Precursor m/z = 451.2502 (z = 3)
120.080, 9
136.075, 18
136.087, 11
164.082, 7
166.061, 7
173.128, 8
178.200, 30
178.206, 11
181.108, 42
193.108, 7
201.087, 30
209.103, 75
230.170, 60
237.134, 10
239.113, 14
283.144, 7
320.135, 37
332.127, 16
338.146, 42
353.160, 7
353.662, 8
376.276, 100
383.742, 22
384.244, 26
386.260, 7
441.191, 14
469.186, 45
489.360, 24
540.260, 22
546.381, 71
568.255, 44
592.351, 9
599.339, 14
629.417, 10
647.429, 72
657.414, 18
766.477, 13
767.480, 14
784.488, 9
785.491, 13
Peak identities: 181.108 is a2, 201.087 is AE internal, 209.103 is b2, 230.170 is whole tag, 237.134 is VH internal, 239.113 is HT internal, 320.135 is b3-18, 332.127 is AEM internal, 338.146 is b3, 353.160 is b6^2, 376.276 is y1, 383.742 is y5-18^2, 441.191 is a4, 469.186 is b4, 489.360 is y2, 540.260 is a5, 546.381 is y3, 568.255 is b5, 629.417 is y4-18, 647.429 is y4, 766.477 is y5-18, 784.488 is y5
Peptide matches:
- HAEMVHTGLK[+229.1629] - 99%
Elemental formula: C56[13C]4H99N16[15N]O16S
Precursor error: +0.5 ppm
Cleavages seen: 8 of 9
Protein match: Adenylyl cyclase-associated protein 1 (Cap1, P40124)
Position in protein: 71-80
Organism: Mus musculus
Residues the ladder does not order: H1-A2

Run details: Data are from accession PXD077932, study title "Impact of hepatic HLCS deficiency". Sample species: Mus musculus. Sample conditions: run type: fraction series; material: liver; genotype: Hlcs floxed; time: 24 h fasted; tmt mix: eGFP-injected control and iCre-injected Hlcs liver knockout; fraction: 19. Digestion: trypsin. Acquisition: HCD on Orbitrap Fusion Lumos.